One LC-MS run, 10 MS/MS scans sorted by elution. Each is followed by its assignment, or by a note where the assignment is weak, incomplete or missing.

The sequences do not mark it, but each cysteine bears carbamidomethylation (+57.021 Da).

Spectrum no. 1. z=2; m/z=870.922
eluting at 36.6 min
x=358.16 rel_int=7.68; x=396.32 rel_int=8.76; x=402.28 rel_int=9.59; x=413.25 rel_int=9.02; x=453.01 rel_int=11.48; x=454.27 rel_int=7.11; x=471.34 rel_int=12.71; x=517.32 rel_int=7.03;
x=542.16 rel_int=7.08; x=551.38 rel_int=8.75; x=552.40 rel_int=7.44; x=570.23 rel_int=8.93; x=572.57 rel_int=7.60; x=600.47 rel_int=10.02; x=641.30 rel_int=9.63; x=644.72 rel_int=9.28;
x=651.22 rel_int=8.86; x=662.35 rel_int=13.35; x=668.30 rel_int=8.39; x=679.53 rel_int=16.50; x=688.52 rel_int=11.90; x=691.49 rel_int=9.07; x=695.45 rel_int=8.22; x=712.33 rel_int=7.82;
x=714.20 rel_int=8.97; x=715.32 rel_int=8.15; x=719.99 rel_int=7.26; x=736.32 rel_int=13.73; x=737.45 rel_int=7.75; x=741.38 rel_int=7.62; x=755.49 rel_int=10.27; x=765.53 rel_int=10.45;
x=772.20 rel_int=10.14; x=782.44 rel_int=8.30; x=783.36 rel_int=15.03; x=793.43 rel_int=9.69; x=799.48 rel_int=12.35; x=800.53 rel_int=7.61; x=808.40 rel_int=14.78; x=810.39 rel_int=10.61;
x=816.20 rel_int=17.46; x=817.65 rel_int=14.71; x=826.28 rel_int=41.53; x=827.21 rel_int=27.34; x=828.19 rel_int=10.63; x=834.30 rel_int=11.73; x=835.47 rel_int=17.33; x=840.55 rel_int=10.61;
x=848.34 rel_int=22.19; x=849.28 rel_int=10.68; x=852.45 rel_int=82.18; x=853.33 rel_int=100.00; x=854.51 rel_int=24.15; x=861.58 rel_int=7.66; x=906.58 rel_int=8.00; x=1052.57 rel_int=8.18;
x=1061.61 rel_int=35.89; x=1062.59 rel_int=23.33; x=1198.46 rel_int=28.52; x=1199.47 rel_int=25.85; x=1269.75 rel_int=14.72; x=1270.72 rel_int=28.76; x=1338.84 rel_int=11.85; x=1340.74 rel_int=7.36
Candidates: {"GTQALAHGSTGAGNDQVR via the M+1 peak": "near certain, 98%"}
Monoisotopic mass: 1738.8347 Da
Explained intensity: 31%
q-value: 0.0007
Labelled peaks:
358.16,b4
402.28,y3
454.27,b5-NH3
471.34,b5
517.32,y4
542.16,b6
662.35,b7-NH3
679.53,b7
688.52,y6
736.32,b8
737.45,b8+i
741.38,y7-H2O
799.48,y8-NH3
800.53,y8-NH3+i
861.58,precursor-H2O²⁺
906.58,b10-H2O
1052.57,b12
1061.61,y11
1062.59,y11+i
1198.46,y12
1199.47,y12+i
1269.75,y13
1338.84,b15

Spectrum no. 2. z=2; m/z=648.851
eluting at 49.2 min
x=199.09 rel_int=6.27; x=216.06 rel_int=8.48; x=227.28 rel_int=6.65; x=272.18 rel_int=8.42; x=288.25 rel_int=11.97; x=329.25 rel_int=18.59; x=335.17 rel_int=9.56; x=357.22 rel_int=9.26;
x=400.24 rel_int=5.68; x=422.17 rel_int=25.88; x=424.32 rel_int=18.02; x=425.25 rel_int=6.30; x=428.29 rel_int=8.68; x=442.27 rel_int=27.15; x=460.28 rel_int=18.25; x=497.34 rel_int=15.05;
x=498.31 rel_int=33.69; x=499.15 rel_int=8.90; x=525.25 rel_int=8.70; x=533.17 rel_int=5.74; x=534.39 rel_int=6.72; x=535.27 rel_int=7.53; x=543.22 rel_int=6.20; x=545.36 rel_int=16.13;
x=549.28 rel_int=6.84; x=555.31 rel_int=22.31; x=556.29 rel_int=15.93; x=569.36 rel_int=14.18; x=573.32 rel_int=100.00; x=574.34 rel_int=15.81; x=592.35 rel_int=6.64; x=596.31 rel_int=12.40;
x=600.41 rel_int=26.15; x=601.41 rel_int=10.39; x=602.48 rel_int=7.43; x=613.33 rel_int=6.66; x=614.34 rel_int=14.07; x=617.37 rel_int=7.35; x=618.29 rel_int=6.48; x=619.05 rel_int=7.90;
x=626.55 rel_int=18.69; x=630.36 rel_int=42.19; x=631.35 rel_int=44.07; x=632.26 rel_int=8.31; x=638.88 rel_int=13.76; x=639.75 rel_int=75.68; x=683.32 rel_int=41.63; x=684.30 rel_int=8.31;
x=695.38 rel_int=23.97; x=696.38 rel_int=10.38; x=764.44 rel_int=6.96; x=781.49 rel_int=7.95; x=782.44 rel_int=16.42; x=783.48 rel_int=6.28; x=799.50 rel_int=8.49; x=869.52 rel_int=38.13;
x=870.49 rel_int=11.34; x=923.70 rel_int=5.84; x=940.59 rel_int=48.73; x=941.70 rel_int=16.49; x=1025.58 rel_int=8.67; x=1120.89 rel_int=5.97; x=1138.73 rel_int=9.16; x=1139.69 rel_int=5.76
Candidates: {"LSGVASVNAPEPR": "near certain, 99%"}
Monoisotopic mass: 1295.6834 Da
Explained intensity: 42%
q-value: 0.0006
Labelled peaks:
272.18,y2
329.25,a4
357.22,b4
400.24,a5
428.29,b5
497.34,b6-H2O
498.31,y4
499.15,y4+i
569.36,y5
592.35,y12²⁺
596.31,b7-H2O
614.34,b7
639.75,precursor-H2O²⁺
683.32,y6
684.30,y6+i
764.44,y7-H2O
781.49,b9-H2O
782.44,y7
783.48,y7+i
799.50,b9
869.52,y8
870.49,y8+i
940.59,y9
941.70,y9+i
1025.58,b11

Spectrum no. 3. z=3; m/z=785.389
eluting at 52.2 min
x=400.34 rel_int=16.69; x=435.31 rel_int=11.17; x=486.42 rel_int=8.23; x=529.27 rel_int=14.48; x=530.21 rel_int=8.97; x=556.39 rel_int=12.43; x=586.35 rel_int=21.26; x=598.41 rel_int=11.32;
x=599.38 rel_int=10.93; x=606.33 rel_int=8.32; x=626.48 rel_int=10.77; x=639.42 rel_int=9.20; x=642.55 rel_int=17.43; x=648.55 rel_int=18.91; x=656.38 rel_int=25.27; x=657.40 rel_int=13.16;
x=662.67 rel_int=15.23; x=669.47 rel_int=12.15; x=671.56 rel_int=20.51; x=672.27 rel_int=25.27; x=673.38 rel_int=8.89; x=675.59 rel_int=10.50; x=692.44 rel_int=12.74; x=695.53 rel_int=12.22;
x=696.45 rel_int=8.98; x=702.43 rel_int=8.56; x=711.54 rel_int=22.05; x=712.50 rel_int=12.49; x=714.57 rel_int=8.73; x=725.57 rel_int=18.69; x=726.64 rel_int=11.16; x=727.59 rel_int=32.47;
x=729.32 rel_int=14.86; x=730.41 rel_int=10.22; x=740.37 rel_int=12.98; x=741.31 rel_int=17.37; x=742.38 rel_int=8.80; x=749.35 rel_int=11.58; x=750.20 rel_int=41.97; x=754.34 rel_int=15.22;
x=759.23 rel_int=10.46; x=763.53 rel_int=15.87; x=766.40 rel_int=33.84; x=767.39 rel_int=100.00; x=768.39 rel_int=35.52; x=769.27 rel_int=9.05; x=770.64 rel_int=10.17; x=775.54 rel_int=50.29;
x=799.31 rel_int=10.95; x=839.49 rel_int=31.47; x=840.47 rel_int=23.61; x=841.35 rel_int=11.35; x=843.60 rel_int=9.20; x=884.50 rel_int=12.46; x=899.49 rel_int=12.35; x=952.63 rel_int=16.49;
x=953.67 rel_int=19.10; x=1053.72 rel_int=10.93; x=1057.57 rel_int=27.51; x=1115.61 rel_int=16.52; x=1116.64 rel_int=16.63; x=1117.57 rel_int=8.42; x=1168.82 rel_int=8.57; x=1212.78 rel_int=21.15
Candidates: {"MVQAGVSPQAAGQAPGSGPVADTTR via the M+1 peak": "very likely, 85%"}
Monoisotopic mass: 2352.1492 Da
Explained intensity: 6%
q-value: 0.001
Labelled peaks:
586.35,b6
759.23,y7
884.50,y19²⁺
1057.57,y11

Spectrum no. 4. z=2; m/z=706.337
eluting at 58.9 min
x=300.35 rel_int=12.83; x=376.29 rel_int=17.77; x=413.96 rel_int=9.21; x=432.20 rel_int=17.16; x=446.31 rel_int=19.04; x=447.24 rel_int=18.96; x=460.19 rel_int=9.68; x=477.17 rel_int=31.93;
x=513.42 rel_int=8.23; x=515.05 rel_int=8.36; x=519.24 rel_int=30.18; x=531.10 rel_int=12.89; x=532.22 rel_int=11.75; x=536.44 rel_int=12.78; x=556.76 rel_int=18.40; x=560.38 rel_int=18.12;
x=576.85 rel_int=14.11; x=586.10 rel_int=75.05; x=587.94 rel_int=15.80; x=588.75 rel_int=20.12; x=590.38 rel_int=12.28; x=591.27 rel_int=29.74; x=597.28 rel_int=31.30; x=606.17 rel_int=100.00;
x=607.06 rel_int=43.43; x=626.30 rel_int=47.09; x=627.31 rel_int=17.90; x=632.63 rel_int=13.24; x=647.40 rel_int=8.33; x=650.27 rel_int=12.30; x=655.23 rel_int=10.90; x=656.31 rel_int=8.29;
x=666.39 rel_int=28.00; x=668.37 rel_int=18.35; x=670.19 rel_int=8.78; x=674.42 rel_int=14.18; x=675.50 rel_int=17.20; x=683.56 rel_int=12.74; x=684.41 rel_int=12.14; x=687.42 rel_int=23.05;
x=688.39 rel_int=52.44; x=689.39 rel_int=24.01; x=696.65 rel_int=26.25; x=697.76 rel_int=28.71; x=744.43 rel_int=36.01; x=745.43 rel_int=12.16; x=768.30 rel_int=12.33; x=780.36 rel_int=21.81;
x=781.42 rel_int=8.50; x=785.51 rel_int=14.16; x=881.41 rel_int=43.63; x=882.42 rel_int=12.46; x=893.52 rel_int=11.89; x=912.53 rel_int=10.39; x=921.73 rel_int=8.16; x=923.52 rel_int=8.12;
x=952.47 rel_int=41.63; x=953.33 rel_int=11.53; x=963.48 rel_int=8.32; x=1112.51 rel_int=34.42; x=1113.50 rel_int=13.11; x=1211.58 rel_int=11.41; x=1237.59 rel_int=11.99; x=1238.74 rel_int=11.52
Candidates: {"SIVCATNFSDAAR": "near certain, 99%"}
Monoisotopic mass: 1410.6562 Da
Explained intensity: 36%
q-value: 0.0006
Labelled peaks:
432.20,y4
460.19,b4
477.17,y9²⁺
519.24,y5
556.76,y10²⁺
606.17,y11²⁺
666.39,y6
780.36,y7
781.42,y7+i
881.41,y8
882.42,y8+i
893.52,b8
952.47,y9
953.33,y9+i
963.48,b9-NH3
1112.51,y10
1113.50,y10+i
1211.58,y11
1237.59,b12
1238.74,b12+i

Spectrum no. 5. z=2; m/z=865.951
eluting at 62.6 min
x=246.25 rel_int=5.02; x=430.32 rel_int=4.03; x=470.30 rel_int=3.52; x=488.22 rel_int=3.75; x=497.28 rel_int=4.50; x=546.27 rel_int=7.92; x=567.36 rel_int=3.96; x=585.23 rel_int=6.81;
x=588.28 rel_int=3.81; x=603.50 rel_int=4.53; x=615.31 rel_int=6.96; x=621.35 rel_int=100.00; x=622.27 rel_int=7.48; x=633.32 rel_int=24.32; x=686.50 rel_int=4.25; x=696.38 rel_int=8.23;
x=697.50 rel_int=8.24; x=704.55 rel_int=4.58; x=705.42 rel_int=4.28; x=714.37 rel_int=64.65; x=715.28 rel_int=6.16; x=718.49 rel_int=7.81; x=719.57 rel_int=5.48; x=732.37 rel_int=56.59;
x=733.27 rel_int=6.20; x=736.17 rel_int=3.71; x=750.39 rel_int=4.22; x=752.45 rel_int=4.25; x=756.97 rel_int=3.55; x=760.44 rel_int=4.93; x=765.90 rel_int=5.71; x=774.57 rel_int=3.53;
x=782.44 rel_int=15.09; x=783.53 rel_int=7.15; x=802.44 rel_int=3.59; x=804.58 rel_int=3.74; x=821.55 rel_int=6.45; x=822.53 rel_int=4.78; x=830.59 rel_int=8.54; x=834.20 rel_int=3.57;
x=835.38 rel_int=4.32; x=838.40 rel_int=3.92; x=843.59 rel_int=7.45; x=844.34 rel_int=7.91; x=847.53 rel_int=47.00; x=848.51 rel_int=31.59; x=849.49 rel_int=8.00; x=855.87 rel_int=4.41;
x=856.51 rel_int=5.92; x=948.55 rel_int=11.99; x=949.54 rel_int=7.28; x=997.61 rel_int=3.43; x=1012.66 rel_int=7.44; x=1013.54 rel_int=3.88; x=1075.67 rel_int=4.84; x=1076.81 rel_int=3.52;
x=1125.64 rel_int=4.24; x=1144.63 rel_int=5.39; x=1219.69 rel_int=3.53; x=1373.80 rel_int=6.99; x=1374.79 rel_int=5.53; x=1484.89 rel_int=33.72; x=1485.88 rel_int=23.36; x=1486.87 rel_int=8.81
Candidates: {"TVRPVGGDTELPFDAR via the M+1 peak": "likely, 80%"}
Labelled peaks:
246.25,y2
588.28,y5-NH3
718.49,y6
782.44,b8
783.53,b8+i
830.59,y7-NH3
847.53,y7
848.51,y7+i
856.51,precursor-H2O²⁺
948.55,y8
949.54,y8+i
1012.66,b10
1013.54,b10+i
1125.64,b11
1373.80,y13
1374.79,y13+i
1484.89,b14
1485.88,b14+i

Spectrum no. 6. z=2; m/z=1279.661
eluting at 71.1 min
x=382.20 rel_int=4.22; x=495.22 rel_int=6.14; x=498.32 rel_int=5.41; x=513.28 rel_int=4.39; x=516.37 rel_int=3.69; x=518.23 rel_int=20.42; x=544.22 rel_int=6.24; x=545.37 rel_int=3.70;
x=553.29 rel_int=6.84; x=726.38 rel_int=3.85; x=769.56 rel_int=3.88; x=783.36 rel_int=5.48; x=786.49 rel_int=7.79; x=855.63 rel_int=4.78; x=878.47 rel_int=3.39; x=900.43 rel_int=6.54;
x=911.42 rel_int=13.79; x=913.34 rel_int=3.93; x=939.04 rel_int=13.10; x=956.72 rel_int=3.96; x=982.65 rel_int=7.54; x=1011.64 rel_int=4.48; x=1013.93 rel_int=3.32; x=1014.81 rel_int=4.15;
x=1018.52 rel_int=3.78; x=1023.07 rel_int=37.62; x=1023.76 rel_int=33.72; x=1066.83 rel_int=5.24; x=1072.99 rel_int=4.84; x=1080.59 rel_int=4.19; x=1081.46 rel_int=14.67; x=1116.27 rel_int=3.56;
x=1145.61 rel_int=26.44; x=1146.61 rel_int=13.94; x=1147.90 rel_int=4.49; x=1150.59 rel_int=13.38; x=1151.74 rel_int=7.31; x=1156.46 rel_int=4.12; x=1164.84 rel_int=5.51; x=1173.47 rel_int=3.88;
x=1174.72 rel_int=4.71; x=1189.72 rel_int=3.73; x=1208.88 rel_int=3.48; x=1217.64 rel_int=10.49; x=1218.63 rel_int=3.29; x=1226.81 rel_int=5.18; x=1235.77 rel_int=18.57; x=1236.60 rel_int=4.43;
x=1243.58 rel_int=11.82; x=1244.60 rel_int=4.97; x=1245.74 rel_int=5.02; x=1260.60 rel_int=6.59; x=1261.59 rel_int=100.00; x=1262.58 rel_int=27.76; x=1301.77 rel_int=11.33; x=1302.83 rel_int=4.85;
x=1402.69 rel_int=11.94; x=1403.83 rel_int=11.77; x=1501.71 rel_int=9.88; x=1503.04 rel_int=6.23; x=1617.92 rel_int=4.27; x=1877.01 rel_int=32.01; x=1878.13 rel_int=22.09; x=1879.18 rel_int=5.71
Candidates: {"VLNSVPAPYDVTGVYAGATEPTHAK via the M+1 peak": "very likely, 95%"}
Monoisotopic mass: 2556.2860 Da
Explained intensity: 37%
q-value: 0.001
Labelled peaks:
495.22,b5-H2O
513.28,b5
553.29,y5
783.36,y7
911.42,y9
939.04,y18²⁺
982.65,y10
1023.07,y20²⁺
1116.27,y22²⁺
1145.61,y11
1146.61,y11+i
1226.81,y12-H2O
1301.77,y13
1302.83,y13+i
1402.69,y14
1403.83,y14+i
1501.71,y15
1877.01,y18
1878.13,y18+i

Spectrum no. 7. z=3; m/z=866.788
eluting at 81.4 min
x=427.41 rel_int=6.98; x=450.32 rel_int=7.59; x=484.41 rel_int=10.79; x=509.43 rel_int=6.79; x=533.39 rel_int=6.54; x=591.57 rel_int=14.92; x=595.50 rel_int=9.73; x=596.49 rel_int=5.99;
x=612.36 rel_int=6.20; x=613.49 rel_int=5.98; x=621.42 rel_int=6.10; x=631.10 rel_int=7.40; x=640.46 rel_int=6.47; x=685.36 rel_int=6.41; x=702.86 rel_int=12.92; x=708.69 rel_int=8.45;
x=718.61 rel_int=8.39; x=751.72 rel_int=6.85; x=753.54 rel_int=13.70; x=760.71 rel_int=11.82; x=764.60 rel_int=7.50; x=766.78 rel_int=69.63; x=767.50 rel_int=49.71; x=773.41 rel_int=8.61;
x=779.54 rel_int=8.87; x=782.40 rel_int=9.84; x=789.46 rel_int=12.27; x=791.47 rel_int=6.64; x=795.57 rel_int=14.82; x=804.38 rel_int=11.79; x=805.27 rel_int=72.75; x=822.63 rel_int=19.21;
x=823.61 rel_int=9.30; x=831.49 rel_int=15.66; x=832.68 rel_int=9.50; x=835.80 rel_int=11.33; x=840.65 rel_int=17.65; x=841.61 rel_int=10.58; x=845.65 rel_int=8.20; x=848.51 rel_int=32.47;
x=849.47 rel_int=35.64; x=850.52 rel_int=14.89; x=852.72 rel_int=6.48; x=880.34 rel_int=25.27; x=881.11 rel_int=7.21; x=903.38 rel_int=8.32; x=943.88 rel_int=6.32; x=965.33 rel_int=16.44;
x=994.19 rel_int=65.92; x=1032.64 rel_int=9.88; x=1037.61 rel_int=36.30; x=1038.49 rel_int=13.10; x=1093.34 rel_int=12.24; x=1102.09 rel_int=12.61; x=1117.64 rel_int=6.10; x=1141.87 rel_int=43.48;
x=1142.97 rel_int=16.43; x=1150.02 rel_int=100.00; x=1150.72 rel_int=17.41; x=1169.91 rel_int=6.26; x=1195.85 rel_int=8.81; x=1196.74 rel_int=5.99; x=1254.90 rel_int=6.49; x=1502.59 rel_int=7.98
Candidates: {"SVNPQSGGLPGVLATRPGDFGLTETK": "very likely, 90%"}
Monoisotopic mass: 2597.3449 Da
Explained intensity: 31%
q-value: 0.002
Labelled peaks:
484.41,y9²⁺
509.43,b5-NH3
591.57,y5
753.54,y14²⁺
766.78,y23³⁺
795.57,y7
822.63,b9-H2O or y16-H2O²⁺
831.49,y16²⁺
840.65,b9
841.61,b9+i
880.34,y17²⁺
965.33,y19²⁺
1150.02,y23²⁺

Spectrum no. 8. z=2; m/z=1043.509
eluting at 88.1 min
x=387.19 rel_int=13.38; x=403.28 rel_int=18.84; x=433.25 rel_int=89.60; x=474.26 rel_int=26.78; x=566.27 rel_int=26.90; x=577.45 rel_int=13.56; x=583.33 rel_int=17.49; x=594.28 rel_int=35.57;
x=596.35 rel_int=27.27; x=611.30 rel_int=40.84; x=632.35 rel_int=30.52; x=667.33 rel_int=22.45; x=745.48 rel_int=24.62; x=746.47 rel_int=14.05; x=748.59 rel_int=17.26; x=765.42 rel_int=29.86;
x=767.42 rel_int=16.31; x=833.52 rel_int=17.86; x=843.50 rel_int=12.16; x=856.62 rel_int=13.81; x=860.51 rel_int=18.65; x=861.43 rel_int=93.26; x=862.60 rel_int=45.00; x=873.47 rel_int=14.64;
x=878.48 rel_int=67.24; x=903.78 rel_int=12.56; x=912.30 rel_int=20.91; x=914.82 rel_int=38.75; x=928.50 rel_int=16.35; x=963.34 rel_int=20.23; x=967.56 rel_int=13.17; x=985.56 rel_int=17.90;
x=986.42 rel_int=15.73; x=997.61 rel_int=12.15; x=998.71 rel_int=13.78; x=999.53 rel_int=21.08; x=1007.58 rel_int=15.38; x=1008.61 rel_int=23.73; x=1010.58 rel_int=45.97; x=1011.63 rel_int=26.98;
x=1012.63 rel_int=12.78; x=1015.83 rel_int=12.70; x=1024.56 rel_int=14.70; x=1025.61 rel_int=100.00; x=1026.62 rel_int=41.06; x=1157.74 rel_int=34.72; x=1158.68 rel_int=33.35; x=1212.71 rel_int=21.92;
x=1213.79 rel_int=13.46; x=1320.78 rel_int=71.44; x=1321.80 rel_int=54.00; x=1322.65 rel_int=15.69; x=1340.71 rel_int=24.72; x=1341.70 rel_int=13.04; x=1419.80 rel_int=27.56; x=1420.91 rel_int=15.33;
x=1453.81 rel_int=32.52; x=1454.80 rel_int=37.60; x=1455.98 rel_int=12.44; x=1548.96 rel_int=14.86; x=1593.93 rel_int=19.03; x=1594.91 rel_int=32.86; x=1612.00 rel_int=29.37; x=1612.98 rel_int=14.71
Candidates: {"DFFQQVYFHQLGTPTEK via the M+1 peak": "near certain, 99%"}
Monoisotopic mass: 2084.0003 Da
Explained intensity: 33%
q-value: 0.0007
Labelled peaks:
474.26,y4
632.35,y6
745.48,y7
746.47,y7+i
765.42,b6
873.47,y8
912.30,y15²⁺
928.50,b7
985.56,y16²⁺
1010.58,y9
1011.63,y9+i
1157.74,y10
1212.71,b9
1213.79,b9+i
1320.78,y11
1321.80,y11+i
1340.71,b10
1341.70,b10+i
1419.80,y12
1420.91,y12+i
1453.81,b11

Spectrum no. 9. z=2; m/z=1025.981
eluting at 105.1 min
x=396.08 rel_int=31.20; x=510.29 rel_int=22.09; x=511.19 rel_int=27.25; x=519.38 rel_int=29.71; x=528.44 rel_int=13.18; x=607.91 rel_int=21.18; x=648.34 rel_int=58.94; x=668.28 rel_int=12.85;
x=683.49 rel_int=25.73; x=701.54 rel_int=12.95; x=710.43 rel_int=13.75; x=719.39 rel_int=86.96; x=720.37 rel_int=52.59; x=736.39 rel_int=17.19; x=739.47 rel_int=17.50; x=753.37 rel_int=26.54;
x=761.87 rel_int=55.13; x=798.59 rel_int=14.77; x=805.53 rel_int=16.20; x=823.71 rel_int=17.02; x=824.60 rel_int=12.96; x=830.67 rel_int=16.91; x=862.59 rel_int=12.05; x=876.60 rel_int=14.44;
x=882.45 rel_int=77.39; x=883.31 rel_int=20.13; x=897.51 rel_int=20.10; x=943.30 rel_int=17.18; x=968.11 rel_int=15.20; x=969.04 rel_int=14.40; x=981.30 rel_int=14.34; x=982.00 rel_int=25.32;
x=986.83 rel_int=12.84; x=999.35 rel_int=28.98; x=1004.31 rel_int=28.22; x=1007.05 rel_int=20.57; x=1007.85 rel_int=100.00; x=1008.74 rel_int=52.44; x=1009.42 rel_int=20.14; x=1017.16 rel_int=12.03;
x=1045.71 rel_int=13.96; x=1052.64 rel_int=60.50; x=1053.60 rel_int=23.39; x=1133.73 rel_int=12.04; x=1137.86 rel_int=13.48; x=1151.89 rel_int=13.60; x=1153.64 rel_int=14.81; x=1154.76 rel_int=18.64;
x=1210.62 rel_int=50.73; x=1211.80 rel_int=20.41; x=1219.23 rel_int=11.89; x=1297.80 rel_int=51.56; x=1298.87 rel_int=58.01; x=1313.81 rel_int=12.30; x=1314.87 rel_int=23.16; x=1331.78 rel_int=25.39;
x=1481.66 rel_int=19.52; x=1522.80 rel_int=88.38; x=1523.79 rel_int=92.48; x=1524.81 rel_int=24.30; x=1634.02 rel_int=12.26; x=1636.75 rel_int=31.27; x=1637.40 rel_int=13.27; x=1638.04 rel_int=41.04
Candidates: {"QGLDNPQSGTGLYAETGWR via the M+1 peak": "very likely, 85%"}
Monoisotopic mass: 2048.9552 Da
Explained intensity: 52%
Labelled peaks:
510.29,b5-H2O
511.19,b5-NH3
519.38,y4
648.34,y5
719.39,y6
720.37,y6+i
736.39,b7-NH3
753.37,b7
761.87,y14²⁺
876.60,y16²⁺
882.45,y7
883.31,y7+i
897.51,b9
1052.64,y9
1053.60,y9+i
1153.64,y10
1210.62,y11
1211.80,y11+i
1297.80,y12
1331.78,b13
1522.80,y14
1523.79,y14+i
1636.75,y15

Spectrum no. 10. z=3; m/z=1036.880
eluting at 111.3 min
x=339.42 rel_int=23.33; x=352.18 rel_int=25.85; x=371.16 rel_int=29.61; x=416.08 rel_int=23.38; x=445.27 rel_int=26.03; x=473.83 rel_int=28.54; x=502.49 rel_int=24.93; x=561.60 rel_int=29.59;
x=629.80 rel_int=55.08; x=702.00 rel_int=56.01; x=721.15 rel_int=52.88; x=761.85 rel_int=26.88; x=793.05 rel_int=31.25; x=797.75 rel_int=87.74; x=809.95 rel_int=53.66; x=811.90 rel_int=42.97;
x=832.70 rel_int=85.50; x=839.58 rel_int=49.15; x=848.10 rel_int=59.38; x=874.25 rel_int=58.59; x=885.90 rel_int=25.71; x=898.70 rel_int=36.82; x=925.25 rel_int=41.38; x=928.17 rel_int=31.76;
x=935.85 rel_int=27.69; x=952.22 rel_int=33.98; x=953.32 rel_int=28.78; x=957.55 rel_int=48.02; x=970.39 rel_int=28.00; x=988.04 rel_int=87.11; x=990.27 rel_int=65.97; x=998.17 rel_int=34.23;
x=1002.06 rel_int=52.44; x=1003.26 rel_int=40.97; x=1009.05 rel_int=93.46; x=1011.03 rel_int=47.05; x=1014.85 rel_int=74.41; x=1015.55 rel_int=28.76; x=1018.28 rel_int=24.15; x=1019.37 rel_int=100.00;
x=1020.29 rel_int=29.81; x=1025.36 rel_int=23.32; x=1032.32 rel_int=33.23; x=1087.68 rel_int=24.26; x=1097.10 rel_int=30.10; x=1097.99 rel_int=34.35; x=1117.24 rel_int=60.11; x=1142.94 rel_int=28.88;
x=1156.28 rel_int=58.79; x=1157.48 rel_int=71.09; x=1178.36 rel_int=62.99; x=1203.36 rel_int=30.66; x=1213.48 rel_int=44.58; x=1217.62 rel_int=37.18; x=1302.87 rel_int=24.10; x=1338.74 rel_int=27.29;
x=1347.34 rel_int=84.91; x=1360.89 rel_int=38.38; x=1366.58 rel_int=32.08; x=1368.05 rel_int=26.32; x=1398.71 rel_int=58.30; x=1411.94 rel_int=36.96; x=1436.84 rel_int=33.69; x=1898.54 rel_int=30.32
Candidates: {"SASAVTGTTVISQGHPVQTQSTATPAGLAVNR via the M+1 peak": "long shot, 35%", "SASAVTGTTVISQGHPVQ[+0.9840]TQSTATPAGLAVNR": "long shot, 25%", "SASAVTGTTVISQGHPVQTQ[+0.9840]STATPAGLAVNR": "long shot, 15%", "SASAVTGTTVISQ[+0.9840]GHPVQTQSTATPAGLAVNR": "long shot, 10%"}
Labelled peaks under the best match:
371.16,y3-NH3
416.08,b5
797.75,b17²⁺ or y8
811.90,y24³⁺
898.70,y9
1019.37,b21²⁺
1117.24,y22²⁺
1156.28,b24²⁺
1157.48,y12
1217.62,y24²⁺
1360.89,b29²⁺

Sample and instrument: The sample is from Myxococcus xanthus DK 1622. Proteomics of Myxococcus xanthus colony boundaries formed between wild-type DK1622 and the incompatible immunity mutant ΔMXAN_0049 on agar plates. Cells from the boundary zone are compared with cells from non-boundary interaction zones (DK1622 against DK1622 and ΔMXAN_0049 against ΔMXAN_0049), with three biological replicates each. Recorded for this sample: strain: DK1622; material: colony cells from interaction zone; medium: CTT agar (1.5%); pairing: wild type with wild type (non-boundary); genotype: wild type. Digestion of the proteins employed trypsin. The measurements used LTQ Orbitrap Velos as the mass spectrometer and CID for fragmentation. Expect fragment mass errors of up to 0.5 m/z.